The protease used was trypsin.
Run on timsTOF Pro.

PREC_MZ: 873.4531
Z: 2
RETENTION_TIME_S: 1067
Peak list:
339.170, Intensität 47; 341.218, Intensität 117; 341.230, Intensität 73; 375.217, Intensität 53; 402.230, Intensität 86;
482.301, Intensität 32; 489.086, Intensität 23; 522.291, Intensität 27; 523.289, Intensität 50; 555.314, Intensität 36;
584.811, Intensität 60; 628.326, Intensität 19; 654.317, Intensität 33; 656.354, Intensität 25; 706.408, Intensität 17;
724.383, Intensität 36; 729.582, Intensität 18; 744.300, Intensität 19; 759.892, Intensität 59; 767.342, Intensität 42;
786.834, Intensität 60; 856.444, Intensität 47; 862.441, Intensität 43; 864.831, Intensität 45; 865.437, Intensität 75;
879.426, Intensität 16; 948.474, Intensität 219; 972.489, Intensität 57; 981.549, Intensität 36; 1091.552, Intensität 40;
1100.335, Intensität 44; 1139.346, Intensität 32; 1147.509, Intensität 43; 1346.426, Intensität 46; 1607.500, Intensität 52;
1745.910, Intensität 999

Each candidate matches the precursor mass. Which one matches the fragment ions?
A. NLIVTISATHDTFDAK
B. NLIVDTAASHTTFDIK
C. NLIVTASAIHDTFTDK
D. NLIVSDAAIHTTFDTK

The answer is B, NLIVDTAASHTTFDIK. b and y ions matched: 2 for A, 8 for B, 2 for C and 2 for D.

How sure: confident, 99%
Fragment annotation: b3 = 341.218; y3 = 375.217; y4 = 522.291; b5 = 555.314; b6 = 656.354; y6 = 724.383; y14++ = 759.892; y8 = 948.474; p = 1745.910